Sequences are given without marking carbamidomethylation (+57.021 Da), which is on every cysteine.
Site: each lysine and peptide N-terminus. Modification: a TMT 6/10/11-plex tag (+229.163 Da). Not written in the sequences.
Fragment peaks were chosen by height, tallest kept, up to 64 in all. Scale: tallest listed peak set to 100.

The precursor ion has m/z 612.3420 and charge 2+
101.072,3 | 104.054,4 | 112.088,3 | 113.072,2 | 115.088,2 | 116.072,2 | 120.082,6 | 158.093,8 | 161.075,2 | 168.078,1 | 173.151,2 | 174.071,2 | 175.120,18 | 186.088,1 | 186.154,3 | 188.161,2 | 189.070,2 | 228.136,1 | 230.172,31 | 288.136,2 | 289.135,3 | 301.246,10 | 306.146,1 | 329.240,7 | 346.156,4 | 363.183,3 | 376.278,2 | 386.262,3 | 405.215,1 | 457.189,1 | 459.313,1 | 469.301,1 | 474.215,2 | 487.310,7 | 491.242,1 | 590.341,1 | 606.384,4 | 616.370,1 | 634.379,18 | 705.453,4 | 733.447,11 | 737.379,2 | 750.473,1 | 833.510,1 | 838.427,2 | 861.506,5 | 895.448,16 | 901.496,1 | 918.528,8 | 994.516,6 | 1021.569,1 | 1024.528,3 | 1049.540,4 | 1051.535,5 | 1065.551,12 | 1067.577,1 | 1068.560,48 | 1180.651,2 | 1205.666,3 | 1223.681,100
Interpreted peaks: y1 +R = 175.120; y3 +GM = 363.183; y4 +Q = 491.242; y6 +FV = 737.379; y7 +T = 838.427; y8 +G = 895.448; b1 +V = 329.240; b2 +G = 386.262; b3 +T = 487.310; b4 +F = 634.379; b5 +V = 733.447; b6 +Q = 861.506; b7 +G = 918.528; y1-NH3 = 158.093; y2-NH3 = 289.135; y3-NH3 = 346.156; y4-NH3 = 474.215; b3-H2O = 469.301; b4-H2O = 616.370; b7-NH3 = 901.496; a1 = 301.246; a3 = 459.313; a4 = 606.384; a5 = 705.453; a6 = 833.510; precursor = 1223.681; internal GTF-H2O = 288.136; internal GTF = 306.146; internal GTFV = 405.215; imm(Q) = 101.072; imm(M) = 104.054; imm(R-NH3) = 112.088; imm(F) = 120.082; cleaved tag = 230.172
Best hit: VGTFVQGMR
Est. probability: 99%
Modifications: only the fixed ones | Molecular formula: C51[13C]4H91N14[15N]O14S | Error: -0.1 ppm | Share of listed intensity explained: 72% | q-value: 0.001 | Taxon: Cupriavidus necator | Precursor neutral mass: 1222.669 Da

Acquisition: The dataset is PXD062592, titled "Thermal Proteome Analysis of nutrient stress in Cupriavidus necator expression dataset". The specimen is from Cupriavidus necator H16. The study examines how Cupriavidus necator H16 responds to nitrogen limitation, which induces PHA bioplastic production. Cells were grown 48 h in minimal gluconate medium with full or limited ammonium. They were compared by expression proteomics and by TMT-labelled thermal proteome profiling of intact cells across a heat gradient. Recorded for this sample: strain: H16; material: cells. The peptides come from proteins digested with trypsin. These spectra were measured on Q Exactive. Fragments with a clear isotope pattern were recalculated as singly charged ions.